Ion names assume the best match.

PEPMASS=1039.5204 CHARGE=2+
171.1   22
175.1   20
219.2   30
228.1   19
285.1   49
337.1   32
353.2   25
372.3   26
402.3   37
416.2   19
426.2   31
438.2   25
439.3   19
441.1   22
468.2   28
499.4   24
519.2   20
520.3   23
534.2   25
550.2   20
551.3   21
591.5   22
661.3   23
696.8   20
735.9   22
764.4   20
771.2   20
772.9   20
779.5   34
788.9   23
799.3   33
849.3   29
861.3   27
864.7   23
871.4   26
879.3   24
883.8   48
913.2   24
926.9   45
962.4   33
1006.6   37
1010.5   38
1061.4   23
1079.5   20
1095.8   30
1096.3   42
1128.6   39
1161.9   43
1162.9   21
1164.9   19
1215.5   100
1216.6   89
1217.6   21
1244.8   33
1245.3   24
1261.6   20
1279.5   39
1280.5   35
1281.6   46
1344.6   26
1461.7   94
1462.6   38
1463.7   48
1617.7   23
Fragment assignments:
| m/z | ion |
|---|---|
| 175.1 | y(1) |
| 913.2 | y(7) |
| 1279.5 | y(11) |
| 171.1 | b(2) |
| 285.1 | b(3) |
| 468.2 | b(5)-NH3 |
| 1261.6 | b(13)-H2O |
| 799.3 | b(8) or y(6) |
| 1280.5 | y(11) M+1 |
Assignment: GINISSVQPGVINSNFM[+15.9949]ER
ID confidence: high
Chemical formula: C88H144N26O30S
Calculated mass: 2077.0262 Da
Backbone bonds with an ion: 5 of 18
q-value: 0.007
Protein match: Short-chain dehydrogenase/reductase SDR (Tery_3453, Q10YX9)
Position in protein: 173-191
Organism: Trichodesmium erythraeum
Order not shown by the fragments: G1-I2, I4-Q8, P9-I12, N13-E18

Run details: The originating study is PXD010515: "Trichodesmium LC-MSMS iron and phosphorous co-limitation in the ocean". organism=Trichodesmium erythraeum IMS101. Peptides were produced with trypsin as the protease. Spectrometer: Orbitrap Fusion. Expect fragment mass errors of up to 0.5 m/z.